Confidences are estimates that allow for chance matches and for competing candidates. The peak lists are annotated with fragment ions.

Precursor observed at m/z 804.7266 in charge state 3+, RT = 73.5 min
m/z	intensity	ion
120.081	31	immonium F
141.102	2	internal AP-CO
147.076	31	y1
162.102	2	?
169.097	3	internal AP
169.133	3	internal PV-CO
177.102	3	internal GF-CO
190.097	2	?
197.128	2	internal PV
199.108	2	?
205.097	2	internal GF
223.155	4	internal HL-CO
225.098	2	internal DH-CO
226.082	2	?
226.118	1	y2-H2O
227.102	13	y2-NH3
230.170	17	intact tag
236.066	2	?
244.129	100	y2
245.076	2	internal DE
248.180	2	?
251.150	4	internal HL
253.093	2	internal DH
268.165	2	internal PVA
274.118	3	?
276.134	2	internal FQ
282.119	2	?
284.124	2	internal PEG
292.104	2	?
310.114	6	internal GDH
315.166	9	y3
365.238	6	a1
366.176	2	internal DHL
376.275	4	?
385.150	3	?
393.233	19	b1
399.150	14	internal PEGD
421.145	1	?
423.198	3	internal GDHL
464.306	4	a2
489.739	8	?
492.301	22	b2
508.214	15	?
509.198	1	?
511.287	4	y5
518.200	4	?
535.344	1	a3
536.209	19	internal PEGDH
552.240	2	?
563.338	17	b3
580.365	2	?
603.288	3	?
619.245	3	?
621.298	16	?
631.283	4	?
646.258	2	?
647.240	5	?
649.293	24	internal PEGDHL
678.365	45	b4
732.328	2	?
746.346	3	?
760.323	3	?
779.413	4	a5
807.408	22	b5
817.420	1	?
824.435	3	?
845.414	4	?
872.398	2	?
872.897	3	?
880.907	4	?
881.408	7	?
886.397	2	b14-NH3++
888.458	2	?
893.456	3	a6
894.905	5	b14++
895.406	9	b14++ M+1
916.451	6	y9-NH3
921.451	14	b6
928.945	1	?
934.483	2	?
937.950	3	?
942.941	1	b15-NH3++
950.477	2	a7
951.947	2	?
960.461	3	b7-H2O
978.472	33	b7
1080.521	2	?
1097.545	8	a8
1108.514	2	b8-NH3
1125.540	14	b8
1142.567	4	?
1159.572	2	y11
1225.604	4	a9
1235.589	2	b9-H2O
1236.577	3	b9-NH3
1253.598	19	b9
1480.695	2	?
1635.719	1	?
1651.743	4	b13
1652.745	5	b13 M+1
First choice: [+229.1629]-YVADENGFQPEGDHLPVAPQ
Chance of being right: 0.99
Elemental formula: C105[13C]4H159N26[15N]O35
Precursor mass error: -0.7 ppm
Explained intensity: 81%
Backbone bonds with an ion: 15 of 19
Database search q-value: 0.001
Neutral mass: 2411.158 Da
Residues whose order the peaks leave open: P10-D13, P16-V17

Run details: Sample species: Drosophila melanogaster. Proteolytic enzyme: trypsin. Fragmentation: HCD; instrument: Orbitrap Fusion.